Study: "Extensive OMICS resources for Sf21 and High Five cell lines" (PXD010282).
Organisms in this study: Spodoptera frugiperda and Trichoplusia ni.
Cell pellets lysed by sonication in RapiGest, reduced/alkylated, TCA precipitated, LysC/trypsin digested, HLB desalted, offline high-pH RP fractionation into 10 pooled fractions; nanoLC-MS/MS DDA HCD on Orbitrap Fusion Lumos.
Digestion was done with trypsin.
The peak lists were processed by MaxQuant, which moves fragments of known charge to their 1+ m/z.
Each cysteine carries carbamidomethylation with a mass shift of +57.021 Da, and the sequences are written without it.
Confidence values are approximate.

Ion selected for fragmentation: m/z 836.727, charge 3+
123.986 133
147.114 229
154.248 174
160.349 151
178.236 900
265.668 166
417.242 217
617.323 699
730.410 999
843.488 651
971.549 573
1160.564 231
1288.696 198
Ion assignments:
y3 417.24
y5 617.32
y6 730.41
y7 843.49
y8 971.55
y19++ 1160.56
Rank 1: TSPEPEHQDEQMQQIIAELER
Match confidence: probable
Mods: none
Monoisotopic mass: 2507.1598 Da
Share of listed intensity explained: 63%
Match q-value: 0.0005
Order taken from the database: T1-S2, P3-Q13, A17-E18, L19-R21